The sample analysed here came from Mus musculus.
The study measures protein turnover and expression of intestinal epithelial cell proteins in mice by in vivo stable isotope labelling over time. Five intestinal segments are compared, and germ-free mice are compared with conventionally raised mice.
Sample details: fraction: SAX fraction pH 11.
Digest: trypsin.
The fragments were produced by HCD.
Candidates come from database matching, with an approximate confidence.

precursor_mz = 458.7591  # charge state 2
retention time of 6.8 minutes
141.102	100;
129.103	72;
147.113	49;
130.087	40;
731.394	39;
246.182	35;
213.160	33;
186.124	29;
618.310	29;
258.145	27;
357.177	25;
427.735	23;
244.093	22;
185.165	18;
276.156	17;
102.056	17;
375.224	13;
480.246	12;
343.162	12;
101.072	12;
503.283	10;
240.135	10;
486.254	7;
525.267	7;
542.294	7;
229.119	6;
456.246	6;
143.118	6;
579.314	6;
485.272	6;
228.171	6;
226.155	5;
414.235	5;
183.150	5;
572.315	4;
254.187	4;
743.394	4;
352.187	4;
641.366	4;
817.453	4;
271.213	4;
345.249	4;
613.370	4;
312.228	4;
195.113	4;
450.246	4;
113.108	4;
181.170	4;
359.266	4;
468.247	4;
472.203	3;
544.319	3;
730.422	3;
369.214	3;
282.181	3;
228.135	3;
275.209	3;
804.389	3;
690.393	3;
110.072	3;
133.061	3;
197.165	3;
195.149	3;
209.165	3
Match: [Carbamidomethyl]-KLDQVEK
Conf.: fairly confident, 85%
Could also be: -
PTMs: carbamidomethylation on the N-terminus
Precursor mass error: +1.2 ppm
Bonds covered: 6 of 6
Protein: ATP synthase peripheral stalk subunit OSCP, mitochondrial (Atp5po, Q9DB20)
Organism: Mus musculus
Precursor neutral mass: 915.504 Da
Fragment matches: 101.072 is immonium Q | 102.056 is immonium E | 129.103 is y1-18 | 130.087 is y1-17 | 147.113 is y1 | 186.124 is b1 | 258.145 is y2-18 | 271.213 is a2 | 276.156 is y2 | 282.181 is b2-17 | 343.162 is DQV internal | 357.177 is LDQ internal | 375.224 is y3 | 414.235 is b3 | 450.246 is precursor-17(2+) | 456.246 is LDQV internal | 472.203 is DQVE internal | 485.272 is y4-18 | 486.254 is y4-17 | 503.283 is y4 | 525.267 is b4-17 | 542.294 is b4 | 613.370 is a5 | 618.310 is y5 | 641.366 is b5 | 731.394 is y6